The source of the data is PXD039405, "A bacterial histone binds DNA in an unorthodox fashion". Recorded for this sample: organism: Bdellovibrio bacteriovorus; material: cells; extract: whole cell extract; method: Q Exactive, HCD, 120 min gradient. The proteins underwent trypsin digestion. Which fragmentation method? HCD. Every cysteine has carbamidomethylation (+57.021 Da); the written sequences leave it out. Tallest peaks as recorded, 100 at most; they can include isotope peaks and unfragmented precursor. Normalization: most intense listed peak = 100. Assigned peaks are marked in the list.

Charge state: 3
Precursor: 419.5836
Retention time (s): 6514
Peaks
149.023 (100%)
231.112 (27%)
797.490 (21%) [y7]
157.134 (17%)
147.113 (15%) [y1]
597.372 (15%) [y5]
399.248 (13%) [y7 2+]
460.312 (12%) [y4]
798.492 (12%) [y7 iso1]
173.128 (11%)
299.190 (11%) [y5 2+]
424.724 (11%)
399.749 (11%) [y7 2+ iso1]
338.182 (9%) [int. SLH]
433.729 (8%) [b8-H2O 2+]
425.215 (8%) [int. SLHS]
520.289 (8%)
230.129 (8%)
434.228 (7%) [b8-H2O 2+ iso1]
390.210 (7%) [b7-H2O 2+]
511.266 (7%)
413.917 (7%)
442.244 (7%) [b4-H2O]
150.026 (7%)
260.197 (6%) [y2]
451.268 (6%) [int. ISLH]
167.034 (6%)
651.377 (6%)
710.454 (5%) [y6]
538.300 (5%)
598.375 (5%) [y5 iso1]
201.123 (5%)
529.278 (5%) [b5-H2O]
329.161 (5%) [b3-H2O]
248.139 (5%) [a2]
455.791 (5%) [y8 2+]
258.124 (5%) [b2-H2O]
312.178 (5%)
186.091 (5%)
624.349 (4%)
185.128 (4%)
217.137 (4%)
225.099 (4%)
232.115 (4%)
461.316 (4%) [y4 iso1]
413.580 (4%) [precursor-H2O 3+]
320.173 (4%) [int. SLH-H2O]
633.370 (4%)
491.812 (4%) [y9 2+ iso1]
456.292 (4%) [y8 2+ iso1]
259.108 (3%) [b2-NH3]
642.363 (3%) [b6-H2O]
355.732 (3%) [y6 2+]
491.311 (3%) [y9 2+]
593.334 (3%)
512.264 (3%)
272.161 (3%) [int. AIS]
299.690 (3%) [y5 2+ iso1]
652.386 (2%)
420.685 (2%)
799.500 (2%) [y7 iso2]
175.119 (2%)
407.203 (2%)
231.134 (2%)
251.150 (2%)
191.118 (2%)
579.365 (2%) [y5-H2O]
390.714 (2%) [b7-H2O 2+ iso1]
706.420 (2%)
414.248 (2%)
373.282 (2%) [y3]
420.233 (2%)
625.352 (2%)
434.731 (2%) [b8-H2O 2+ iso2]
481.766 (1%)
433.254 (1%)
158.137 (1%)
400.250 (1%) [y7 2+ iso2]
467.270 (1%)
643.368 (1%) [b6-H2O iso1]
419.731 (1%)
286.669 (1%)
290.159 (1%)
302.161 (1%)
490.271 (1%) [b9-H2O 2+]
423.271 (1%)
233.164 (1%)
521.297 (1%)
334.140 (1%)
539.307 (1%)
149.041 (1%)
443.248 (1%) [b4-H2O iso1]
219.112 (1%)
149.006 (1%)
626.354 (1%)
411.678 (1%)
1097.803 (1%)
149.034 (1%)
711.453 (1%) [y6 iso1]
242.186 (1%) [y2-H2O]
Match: QFAISLHSLLK
Est. probability: 99%
Alternative assignments: none close
Mass error: +0.1 ppm
Bonds covered: 9 of 10
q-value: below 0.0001
Protein's organism: Bdellovibrio bacteriovorus
Observed mass: 1255.729 Da
Order not shown by the fragments: Q1-F2